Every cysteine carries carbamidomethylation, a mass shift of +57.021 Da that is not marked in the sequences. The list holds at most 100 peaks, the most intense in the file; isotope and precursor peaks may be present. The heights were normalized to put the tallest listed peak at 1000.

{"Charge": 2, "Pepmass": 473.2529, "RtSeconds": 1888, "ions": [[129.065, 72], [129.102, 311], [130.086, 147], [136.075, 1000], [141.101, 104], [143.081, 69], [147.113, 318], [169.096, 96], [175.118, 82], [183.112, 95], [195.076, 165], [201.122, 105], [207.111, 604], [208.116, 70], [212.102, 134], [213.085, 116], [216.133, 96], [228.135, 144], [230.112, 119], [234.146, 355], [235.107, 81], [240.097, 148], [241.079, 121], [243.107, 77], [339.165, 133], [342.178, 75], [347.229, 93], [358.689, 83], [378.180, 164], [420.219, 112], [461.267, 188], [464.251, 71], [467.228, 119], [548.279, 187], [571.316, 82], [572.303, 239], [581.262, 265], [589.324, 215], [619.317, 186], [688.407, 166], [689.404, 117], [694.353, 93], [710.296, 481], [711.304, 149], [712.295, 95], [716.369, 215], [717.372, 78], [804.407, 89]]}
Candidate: QEVQNLSK
Certainty: 0.99
Competing matches: none in contention
Molecular formula: C39H68N12O15
Mass error: -1.5 ppm
Explained intensity: 40%
Backbone bonds with an ion: 6 of 7
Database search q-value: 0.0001
From protein: Dihydropyrimidinase-related protein 3 (Dpysl3, Q62952)
Protein's organism: Rattus norvegicus
Neutral mass: 944.491 Da
Stretches of unproven order: Q1-E2
Interpreted peaks: y1 at 147.11, y2 at 234.15, y3 at 347.23, y4 at 461.27, y5 at 589.32, y6 at 688.41, y1-H2O at 129.10, y1-NH3 at 130.09, y2-H2O at 216.13, y5-H2O at 571.32, y5-NH3 at 572.30, b2-H2O at 240.10, b2-NH3 at 241.08, b3-H2O at 339.17, b4-H2O at 467.23, b5-H2O at 581.26, b6-H2O at 694.35, a2 at 230.11, parent-H2O 2+ at 464.25, internal-VQN at 342.18

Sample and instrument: Sample source (organism): Rattus norvegicus. The digesting enzyme was trypsin. Instrument | Q Exactive.